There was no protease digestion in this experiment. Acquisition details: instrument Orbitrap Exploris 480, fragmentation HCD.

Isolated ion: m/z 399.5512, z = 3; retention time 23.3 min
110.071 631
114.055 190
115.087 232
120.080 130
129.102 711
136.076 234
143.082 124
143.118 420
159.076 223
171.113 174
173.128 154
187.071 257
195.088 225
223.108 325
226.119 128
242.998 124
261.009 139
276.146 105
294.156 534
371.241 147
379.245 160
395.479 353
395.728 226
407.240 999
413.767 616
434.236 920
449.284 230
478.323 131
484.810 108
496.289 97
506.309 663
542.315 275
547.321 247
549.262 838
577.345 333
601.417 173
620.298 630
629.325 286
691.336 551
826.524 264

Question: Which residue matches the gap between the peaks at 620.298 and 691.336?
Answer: The gap amounts to 71.038; the matching residue is alanine (A) at residue mass 71.037.

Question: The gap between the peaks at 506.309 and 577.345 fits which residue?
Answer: It works out to 71.036, which fits alanine (A) (residue mass 71.037).

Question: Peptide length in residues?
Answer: 12 residues in total.

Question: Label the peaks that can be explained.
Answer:
110.071: immonium H
115.087: internal AA-CO
143.082: internal AA
143.118: internal VA-CO
159.076: internal AD-CO
171.113: internal VA
187.071: internal AD
195.088: b2
276.146: b3-H2O
294.156: b3
379.245: a4
407.240: b4
434.236: y4
506.309: b5
549.262: y5
577.345: b6
620.298: y6
691.336: y7

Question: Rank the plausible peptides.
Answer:
- HGVIVAADSRAT: almost certain, 99%

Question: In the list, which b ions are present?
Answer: b2, b3, b4, b5 and b6.

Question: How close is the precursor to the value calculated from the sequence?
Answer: The computed m/z is 399.5509; the error is therefore +0.7 ppm.